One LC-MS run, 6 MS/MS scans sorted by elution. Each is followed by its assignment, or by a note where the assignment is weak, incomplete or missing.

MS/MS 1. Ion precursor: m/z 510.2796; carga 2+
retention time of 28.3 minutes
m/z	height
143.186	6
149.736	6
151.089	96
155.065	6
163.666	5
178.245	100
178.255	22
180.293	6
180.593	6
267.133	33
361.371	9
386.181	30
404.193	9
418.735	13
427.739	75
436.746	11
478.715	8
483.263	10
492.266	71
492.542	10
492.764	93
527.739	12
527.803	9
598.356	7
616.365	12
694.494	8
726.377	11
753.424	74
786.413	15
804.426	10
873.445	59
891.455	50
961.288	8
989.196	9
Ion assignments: 267.133: y(2); 386.181: y(3)-H2O; 404.193: y(3); 418.735: b(8)-H2O++; 427.739: b(8)++; 598.356: b(6)-H2O; 616.365: b(6); 753.424: b(7); 786.413: y(7)-H2O; 804.426: y(7); 873.445: y(8)-H2O; 891.455: y(8)
Matches:
1) KSSTVLHTF | 99%

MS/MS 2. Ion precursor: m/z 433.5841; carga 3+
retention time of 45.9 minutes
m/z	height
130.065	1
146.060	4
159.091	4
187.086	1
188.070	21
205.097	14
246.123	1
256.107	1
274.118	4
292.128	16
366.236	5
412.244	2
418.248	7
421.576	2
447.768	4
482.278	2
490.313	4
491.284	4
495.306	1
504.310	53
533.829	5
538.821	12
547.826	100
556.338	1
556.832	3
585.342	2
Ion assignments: 159.091: imm. W; 187.086: y(1)-H2O; 205.097: y(1); 274.118: y(2)-H2O; 292.128: y(2); 366.236: b(6)++; 447.768: b(7)++; 495.306: b(8)-H2O++; 504.310: b(8)++; 538.821: b(9)-H2O++; 547.826: b(9)++
Matches:
1) RVKPLHYISW | 90%

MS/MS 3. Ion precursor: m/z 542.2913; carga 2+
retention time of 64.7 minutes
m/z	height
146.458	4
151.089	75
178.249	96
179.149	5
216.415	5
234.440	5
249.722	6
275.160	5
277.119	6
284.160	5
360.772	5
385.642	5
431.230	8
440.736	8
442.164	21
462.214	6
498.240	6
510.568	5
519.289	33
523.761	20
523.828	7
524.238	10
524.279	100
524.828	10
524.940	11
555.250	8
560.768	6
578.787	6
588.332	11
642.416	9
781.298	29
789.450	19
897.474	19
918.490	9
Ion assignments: 277.119: y(2)-H2O; 442.164: y(3); 555.250: y(4); 642.416: b(6); 789.450: b(7); 897.474: y(7); 918.490: b(8)
Matches:
1) VSTKILM(+15.99)EF | 99%

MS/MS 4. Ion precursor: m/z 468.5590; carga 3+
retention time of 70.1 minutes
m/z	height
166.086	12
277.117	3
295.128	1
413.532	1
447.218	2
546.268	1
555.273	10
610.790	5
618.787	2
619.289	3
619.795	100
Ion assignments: 166.086: y(1); 277.117: y(2)-H2O; 295.128: y(2); 546.268: b(8)-H2O++; 555.273: b(8)++; 610.790: b(9)-H2O++; 619.795: b(9)++
Matches:
1) KTKDWWTYEF | 60%

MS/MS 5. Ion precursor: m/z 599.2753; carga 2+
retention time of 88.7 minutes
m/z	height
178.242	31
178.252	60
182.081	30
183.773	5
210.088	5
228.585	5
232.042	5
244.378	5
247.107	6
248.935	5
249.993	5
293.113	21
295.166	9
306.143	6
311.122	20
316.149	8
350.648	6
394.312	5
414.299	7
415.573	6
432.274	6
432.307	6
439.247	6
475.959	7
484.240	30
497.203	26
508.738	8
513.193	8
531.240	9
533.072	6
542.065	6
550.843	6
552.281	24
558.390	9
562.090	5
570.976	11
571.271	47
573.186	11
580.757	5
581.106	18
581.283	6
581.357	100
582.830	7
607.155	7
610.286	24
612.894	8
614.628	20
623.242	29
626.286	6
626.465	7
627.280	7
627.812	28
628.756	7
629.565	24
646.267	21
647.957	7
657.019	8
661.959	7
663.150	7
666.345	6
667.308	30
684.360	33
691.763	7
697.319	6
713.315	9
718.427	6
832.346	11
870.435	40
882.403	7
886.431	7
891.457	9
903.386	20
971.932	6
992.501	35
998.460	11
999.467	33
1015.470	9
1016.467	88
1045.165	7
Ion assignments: 182.081: y(1); 295.166: y(2); 316.149: DSL internal; 531.240: b(5); 552.281: y(4); 646.267: b(6); 667.308: y(5); 832.346: b(7); 903.386: b(8); 998.460: b(9)-H2O; 1016.467: b(9)
Matches:
1) NTDSLDWALY | 99%

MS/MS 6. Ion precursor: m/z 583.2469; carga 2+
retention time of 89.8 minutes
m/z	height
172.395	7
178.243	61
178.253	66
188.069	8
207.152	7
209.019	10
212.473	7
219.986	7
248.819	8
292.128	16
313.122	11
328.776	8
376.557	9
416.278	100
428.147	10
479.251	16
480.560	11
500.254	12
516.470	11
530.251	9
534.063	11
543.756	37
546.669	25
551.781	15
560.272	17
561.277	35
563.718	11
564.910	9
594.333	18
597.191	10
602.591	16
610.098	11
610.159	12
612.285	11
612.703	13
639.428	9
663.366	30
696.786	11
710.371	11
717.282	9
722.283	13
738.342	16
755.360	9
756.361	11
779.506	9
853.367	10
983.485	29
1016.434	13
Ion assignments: 313.122: y(2); 428.147: y(3); 722.283: y(5); 738.342: b(7); 853.367: b(8); 1016.434: b(9)
Matches:
1) VTDGAFFDYM | 90%

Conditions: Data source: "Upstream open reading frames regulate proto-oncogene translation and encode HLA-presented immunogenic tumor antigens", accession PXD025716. Sample origin: Homo sapiens. Immunopeptidome study searching for HLA class I ligands derived from upstream open reading frames (uORFs) in malignant and benign tissues to find tumor-associated antigens. This deposit holds only benign CD34-enriched hematopoietic progenitor cells from five donors, each measured in 3 to 5 technical replicate injections. Conditions of this sample: material: CD34-enriched hematopoietic progenitor cells from mobilized blood; clinical group: benign (no hematological malignancy); extract: HLA class I peptides (W6/32 immunoaffinity); method: nano-LC-MS/MS, Orbitrap Fusion Lumos, CID, positive. Protease: none. Fragmentation technique: CID.